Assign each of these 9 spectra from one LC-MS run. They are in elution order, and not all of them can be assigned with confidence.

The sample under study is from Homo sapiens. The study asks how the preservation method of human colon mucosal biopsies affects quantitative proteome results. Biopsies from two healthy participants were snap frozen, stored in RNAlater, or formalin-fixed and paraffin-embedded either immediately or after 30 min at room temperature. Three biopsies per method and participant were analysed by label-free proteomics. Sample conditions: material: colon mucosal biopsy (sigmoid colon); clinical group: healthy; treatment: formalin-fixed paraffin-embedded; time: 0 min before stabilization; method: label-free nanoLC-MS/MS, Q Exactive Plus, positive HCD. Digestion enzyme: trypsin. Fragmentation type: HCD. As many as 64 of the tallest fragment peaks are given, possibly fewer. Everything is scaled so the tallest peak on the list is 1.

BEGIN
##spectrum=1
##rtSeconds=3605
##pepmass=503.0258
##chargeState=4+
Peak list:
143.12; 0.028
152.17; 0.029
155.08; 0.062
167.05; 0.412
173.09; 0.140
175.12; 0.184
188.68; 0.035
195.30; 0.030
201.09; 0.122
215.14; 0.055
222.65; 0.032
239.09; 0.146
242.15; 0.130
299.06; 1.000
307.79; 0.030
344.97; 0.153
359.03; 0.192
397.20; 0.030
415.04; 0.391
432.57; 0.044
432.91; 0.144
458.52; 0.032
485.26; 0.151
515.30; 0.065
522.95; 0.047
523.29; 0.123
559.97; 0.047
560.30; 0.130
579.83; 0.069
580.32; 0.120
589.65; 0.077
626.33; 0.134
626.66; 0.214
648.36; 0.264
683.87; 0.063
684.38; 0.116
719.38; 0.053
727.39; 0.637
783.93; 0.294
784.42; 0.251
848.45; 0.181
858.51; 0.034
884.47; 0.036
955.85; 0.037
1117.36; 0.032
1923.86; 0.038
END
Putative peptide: IQAEISAHELTLEELRR with an M+1 precursor
Posterior probability: 0.90
Modified residues: none
Molecular formula: C86H146N26O29
Labelled peaks:
  175.12 y1
  222.65 y3++
  242.15 b2
  432.57 y10+++
  432.91 y10+++ iso1
  485.26 y12+++
  515.30 y8++
  522.95 y13+++
  523.29 y13+++ iso1
  579.83 y9++
  589.65 y15+++
  648.36 y10++
  683.87 y11++
  684.38 y5-H2O
  727.39 y12++
  783.93 y13++
  848.45 y14++

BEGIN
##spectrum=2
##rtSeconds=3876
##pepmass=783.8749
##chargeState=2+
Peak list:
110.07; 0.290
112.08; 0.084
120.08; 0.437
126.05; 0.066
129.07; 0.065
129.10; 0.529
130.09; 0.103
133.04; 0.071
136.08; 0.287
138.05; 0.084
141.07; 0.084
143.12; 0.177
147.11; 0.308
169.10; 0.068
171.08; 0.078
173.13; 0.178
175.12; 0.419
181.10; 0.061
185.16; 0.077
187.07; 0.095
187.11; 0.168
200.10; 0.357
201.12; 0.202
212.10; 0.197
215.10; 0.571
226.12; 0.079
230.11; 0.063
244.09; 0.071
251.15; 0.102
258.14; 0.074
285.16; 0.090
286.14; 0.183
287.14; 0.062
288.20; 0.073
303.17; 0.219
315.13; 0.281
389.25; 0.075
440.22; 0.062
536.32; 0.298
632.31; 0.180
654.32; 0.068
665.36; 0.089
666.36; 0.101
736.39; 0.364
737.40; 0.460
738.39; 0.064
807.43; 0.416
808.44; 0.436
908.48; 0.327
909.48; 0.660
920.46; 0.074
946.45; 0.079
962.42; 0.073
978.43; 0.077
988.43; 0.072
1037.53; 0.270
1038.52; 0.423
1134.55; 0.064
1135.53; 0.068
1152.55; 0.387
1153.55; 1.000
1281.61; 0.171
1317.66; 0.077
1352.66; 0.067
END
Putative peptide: VDAQDETAAEFTLR with an M+1 precursor
Posterior probability: 0.85
Other contenders: something unlisted (prob. 0.15)
Modified residues: none
Molecular formula: C66H104N18O26
Labelled peaks:
  120.08 Imm-F
  175.12 y1
  187.11 a2
  215.10 b2
  258.14 a3
  286.14 b3
  288.20 y2
  315.13 internal-DAQ
  389.25 y3
  536.32 y4
  665.36 y5
  666.36 y5 iso1
  736.39 y6
  737.40 y6 iso1
  807.43 y7
  808.44 y7 iso1
  908.48 y8
  909.48 y8 iso1
  1037.53 y9
  1134.55 y10-H2O
  1135.53 y10-NH3
  1152.55 y10
  1153.55 y10 iso1

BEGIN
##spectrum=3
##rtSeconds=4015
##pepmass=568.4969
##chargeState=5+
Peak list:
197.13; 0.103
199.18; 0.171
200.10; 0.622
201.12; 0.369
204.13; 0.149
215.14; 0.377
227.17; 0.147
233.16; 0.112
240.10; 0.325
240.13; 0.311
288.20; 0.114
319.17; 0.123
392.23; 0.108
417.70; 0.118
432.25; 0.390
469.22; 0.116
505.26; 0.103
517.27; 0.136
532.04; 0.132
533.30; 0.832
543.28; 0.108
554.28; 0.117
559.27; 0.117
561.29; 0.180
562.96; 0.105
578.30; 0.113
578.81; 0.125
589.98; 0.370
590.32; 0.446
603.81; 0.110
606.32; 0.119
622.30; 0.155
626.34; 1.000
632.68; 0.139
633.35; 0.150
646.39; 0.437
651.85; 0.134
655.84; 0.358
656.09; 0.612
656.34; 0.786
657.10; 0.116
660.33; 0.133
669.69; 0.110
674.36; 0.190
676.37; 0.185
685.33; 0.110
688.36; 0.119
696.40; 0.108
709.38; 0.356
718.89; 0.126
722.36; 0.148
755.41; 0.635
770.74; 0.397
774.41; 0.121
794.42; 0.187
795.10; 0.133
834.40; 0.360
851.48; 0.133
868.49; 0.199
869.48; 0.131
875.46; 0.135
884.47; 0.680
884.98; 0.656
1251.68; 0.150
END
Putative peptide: AQQEAWVEKPSFGKPLEEHLTISGR with an M+1 precursor
Posterior probability: 0.85
Other contenders: something unlisted (prob. 0.15)
Modified residues: none
Molecular formula: C127H197N35O39
Labelled peaks:
  200.10 b2
  319.17 y3
  392.23 y7++
  432.25 y4
  517.27 internal-PSFGK
  533.30 y5
  589.98 y16+++
  590.32 y16+++ iso1
  626.34 y11++
  632.68 y17+++
  646.39 y6
  718.89 y13++
  770.74 y20+++
  794.42 y21+++
  875.46 y16-H2O++
  884.47 y16++
  1251.68 y11

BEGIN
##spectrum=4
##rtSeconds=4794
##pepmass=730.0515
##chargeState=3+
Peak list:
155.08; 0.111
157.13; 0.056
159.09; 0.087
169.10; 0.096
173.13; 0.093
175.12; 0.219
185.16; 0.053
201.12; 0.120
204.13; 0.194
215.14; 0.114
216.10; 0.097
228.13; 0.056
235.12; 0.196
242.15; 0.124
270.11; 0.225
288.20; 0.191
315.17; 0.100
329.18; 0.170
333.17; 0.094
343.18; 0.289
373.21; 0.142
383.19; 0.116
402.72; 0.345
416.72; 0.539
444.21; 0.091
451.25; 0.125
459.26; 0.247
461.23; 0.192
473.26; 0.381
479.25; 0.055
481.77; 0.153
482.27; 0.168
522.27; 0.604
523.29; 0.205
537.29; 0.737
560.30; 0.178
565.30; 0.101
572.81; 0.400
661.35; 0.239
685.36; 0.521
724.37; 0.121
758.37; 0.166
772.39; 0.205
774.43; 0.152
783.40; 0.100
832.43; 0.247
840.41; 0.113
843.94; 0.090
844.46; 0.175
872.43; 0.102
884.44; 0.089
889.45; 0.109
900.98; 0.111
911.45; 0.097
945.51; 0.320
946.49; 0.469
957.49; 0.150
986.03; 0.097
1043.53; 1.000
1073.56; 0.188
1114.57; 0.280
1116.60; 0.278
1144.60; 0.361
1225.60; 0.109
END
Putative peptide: FFRPHFLQAPGDLTVQEGK with an M+1 precursor
Posterior probability: 0.90
Modified residues: none
Molecular formula: C102H151N27O27
Labelled peaks:
  155.08 internal-PG
  169.10 internal-AP
  173.13 internal-TV-CO
  201.12 internal-TV
  204.13 y2
  215.14 internal-LT
  228.13 internal-VQ
  235.12 internal-PH
  242.15 internal-LQ
  270.11 internal-PGD
  315.17 y3-H2O
  333.17 y3
  343.18 b5++
  383.19 internal-PGDL
  416.72 b6++
  444.21 y4-NH3
  451.25 b3
  461.23 y4
  473.26 b7++
  522.27 y10++
  537.29 b8++
  560.30 y5
  572.81 b9++
  661.35 y6
  685.36 b5
  774.43 y7
  832.43 b6
  872.43 y8-NH3
  945.51 b7
  946.49 y9
  1043.53 y10
  1073.56 b8
  1114.57 y11
  1116.60 a9
  1144.60 b9
  1225.60 y12-NH3

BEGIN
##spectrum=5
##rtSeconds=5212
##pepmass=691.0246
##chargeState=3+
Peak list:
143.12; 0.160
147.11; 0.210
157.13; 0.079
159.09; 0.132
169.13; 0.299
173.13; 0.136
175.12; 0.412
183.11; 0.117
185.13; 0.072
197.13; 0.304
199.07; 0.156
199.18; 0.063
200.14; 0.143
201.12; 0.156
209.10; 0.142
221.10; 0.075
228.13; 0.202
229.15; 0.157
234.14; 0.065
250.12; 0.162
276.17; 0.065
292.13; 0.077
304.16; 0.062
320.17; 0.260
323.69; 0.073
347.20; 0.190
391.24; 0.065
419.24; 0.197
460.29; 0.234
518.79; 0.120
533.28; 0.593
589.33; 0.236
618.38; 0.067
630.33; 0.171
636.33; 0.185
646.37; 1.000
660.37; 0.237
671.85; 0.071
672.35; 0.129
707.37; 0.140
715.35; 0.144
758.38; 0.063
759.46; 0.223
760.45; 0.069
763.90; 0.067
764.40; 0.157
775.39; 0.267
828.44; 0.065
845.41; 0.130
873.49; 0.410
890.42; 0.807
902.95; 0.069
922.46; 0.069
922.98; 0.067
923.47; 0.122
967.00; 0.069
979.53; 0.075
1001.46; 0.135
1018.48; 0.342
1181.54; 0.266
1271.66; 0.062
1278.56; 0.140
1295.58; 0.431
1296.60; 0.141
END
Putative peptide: (+42.01)-SAIVHLINYQDDAELATR
Posterior probability: 0.90
Modified residues: acetylation on the N-terminus
Molecular formula: C90H143N25O31
Labelled peaks:
  175.12 y1
  276.17 y2
  347.20 y3
  460.29 y4
  589.33 y5
  660.37 y6
  775.39 y7
  873.49 b8-NH3
  890.42 y8
  1001.46 y9-NH3
  1018.48 y9
  1181.54 y10
  1278.56 y11-NH3
  1295.58 y11

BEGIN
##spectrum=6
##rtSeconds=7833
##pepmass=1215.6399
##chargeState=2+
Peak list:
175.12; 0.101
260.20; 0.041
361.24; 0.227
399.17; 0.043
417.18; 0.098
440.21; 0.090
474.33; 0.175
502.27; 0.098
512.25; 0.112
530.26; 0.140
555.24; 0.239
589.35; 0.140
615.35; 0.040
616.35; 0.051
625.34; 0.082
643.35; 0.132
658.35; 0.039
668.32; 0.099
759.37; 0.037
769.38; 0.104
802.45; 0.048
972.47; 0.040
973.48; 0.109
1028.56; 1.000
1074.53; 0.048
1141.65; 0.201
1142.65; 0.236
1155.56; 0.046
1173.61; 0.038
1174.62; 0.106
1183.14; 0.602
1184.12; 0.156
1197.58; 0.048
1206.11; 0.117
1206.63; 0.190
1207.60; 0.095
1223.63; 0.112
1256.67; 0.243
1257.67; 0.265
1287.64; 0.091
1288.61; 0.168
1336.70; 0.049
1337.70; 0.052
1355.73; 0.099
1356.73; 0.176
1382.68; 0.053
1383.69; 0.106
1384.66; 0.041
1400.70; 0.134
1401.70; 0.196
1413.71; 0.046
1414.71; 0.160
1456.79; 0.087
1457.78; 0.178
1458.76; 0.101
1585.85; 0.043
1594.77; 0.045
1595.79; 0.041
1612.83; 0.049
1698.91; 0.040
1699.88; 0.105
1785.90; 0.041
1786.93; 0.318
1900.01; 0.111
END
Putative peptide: (+42.01)-M(+15.99)KTILSNQTVDIPENVDITLK
Posterior probability: 0.99
Modified residues: acetylation on the N-terminus and oxidation on M1
Molecular formula: C105H180N26O37S
Labelled peaks:
  260.20 y2
  361.24 y3
  440.21 internal-PENV
  474.33 y4
  555.24 internal-PENVD
  589.35 y5
  668.32 internal-PENVDI
  802.45 y7
  1028.56 y9
  1141.65 y10
  1142.65 y10 iso1
  1174.62 b10
  1206.63 p-H2O++
  1256.67 y11
  1257.67 y11 iso1
  1355.73 y12
  1456.79 y13
  1698.91 y15
  1785.90 y16

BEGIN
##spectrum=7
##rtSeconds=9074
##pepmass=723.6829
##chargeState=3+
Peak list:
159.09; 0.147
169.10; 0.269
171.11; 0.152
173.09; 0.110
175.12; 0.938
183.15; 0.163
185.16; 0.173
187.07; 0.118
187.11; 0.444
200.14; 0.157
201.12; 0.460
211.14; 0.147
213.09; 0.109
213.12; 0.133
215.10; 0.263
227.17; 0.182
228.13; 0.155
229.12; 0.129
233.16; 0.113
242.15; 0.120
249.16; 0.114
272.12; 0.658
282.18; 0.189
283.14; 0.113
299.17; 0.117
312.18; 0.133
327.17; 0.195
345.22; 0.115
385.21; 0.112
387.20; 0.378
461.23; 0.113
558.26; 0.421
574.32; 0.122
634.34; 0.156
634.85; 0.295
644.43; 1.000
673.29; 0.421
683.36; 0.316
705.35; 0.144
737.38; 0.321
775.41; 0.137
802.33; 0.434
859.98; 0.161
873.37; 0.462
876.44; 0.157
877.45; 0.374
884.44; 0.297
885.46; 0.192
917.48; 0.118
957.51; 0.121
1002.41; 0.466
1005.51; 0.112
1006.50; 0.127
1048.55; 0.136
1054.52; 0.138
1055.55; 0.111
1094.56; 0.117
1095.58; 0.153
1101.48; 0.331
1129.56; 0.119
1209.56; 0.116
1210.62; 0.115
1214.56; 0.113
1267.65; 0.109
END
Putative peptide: DVGLPLC(+57.02)QALVEAEDGNPDR with an M+1 precursor
Posterior probability: 0.90
Modified residues: carbamidomethylation on C7
Molecular formula: C90H146N26O34S
Labelled peaks:
  175.12 y1
  187.11 a2
  215.10 b2
  272.12 b3
  385.21 b4
  387.20 y3
  558.26 y5
  673.29 y6
  802.33 y7
  873.37 y8
  1002.41 y9
  1101.48 y10
  1214.56 y11

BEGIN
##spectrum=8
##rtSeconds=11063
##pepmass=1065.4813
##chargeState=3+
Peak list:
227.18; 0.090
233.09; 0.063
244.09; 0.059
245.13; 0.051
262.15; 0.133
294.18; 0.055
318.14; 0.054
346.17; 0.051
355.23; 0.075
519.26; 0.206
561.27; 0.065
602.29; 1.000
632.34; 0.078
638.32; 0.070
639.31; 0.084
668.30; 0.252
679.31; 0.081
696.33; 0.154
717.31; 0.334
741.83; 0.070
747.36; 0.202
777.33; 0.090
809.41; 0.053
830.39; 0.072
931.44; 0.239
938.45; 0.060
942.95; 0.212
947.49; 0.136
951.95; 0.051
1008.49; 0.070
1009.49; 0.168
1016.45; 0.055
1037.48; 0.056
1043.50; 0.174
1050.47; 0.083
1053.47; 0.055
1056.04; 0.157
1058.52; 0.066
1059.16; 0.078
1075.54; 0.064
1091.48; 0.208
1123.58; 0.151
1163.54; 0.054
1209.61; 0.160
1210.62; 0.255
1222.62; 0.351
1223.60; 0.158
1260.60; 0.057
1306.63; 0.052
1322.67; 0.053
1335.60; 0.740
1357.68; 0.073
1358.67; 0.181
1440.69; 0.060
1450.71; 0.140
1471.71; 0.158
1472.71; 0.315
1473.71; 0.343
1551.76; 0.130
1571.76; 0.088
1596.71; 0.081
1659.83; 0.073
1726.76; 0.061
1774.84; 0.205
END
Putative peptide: STFFNVLTN(+0.98)SQASAENFPFC(+57.02)TIDPNESR
Posterior probability: 0.40
Other contenders: STFFNVLTNSQ(+0.98)ASAENFPFC(+57.02)TIDPNESR (prob. 0.30); STFFNVLTNSQASAENFPFC(+57.02)TIDPNESR with an M+1 precursor (prob. 0.10); something unlisted (prob. 0.20)
Labelled peaks, taking the likeliest candidate:
  245.13 y2-NH3
  262.15 y2
  318.14 b3-H2O
  602.29 y5
  668.30 y11++
  679.31 b6-NH3
  696.33 b6
  717.31 y6
  741.83 y12++
  809.41 b7
  830.39 y7
  931.44 y8
  1091.48 y9
  1335.60 y11
  1596.71 y13

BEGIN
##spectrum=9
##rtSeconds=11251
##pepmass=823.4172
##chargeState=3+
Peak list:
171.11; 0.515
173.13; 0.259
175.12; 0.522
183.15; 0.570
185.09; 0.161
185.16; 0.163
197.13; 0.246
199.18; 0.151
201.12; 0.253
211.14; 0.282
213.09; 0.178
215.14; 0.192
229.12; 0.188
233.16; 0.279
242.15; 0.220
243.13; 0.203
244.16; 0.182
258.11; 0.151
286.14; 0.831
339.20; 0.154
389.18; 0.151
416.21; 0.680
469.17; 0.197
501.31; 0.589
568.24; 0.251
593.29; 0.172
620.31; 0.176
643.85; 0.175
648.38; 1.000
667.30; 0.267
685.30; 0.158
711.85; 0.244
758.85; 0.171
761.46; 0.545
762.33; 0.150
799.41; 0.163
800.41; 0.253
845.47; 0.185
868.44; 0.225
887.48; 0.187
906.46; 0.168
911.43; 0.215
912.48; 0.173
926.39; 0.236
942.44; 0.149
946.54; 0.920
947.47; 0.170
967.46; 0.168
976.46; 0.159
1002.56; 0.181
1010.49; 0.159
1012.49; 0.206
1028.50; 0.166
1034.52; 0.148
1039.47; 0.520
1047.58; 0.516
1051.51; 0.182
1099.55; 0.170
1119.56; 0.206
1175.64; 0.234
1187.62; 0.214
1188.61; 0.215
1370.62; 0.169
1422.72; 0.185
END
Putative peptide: GLDLN(+0.98)GGPDDPLQQTGQLFGGLVR
Posterior probability: 0.75
Other contenders: GLDLNGGPDDPLQ(+0.98)QTGQLFGGLVR (prob. 0.10)
Labelled peaks, taking the likeliest candidate:
  171.11 b2
  175.12 y1
  286.14 b3
  339.20 internal-PLQ
  501.31 y5
  643.85 y12-NH3++
  648.38 y6
  761.46 y7
  946.54 y9
  1047.58 y10
  1175.64 y11